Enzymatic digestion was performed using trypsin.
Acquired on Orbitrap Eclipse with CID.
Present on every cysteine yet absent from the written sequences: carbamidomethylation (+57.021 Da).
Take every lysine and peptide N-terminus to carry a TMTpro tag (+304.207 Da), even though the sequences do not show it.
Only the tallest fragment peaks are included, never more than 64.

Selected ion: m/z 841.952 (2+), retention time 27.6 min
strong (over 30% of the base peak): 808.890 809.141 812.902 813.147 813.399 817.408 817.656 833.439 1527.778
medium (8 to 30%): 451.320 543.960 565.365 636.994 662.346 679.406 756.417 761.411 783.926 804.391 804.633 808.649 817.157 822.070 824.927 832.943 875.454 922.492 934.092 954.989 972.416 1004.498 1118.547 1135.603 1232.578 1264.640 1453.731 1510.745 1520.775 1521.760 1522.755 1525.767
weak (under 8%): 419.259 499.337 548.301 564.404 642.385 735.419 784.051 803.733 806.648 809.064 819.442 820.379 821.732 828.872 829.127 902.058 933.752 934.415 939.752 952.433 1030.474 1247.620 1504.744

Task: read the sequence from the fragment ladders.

The precursor at m/z 841.952, charge 2+, has a neutral mass of 1681.889 Da.

y series, read from the C-terminus, beginning at water plus a proton (19.018):
y1 451.320: +432.302 = K(+304.21)
y2 565.365: +114.045 = N
y3 679.406: +114.041 = N
y5 922.492: +243.086 = a gap, perhaps D + Q, or E + N, or G + W
y7 1135.603: +213.111 = a gap, perhaps G + R, or N + V
y8 1264.640: +129.037 = E
Intact peptide (MH+) less the final y ion: 418.26 = N with the terminal +304.21

The b ions, taken from the N-terminus, build up from a proton (1.007):
b1 419.259: +418.252 = N with the terminal +304.21
b2 548.301: +129.042 = E
b3 662.346: +114.045 = N
b4 761.411: +99.065 = V
b5 875.454: +114.043 = N
b6 1004.498: +129.044 = E
b7 1118.547: +114.049 = N
b8 1232.578: +114.031 = N
End of the b ladder to MH+ - H2O: 432.31 = K(+304.21)

The assignment is NENVNENNK, and calculation gives its mass as 1681.888 Da.

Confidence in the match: firm, 99%
Explained peaks:
ion	m/z
b1	419.259
y1	451.320
b2	548.301
y2	565.365
b3	662.346
y3	679.406
b4	761.411
parent-H2O 2+	832.943
parent-NH3 2+	833.439
b5	875.454
y5	922.492
b6	1004.498
b7	1118.547
y7	1135.603
b8	1232.578
y8-NH3	1247.620
y8	1264.640